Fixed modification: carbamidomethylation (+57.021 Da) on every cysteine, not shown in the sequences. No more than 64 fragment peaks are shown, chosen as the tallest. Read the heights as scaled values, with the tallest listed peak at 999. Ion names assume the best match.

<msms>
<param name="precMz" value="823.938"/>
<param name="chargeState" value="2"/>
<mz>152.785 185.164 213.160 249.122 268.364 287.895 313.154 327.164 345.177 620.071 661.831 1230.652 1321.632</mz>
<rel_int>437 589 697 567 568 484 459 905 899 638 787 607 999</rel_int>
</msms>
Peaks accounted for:
y11 1321.632
b2 +VL 213.160
a2 185.164
Proposed peptides:
  VLIPNNQELMHNPK, probability 0.35
  VLLPNNQELMHNPK, probability 0.25
  another sequence or form, probability 0.40
The I/L forms fit the peaks equally well.

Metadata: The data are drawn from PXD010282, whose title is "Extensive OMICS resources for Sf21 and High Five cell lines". Species in the dataset: Spodoptera frugiperda and Trichoplusia ni. Experimental condition: strain: High Five; material: cells; extract: tryptic peptides, high pH reversed-phase prefractionated; method: MaxQuant Andromeda peak list, HCD FTMS. Digestion was done with trypsin. Fragment peaks have been charge-reduced to 1+ wherever their charge could be determined.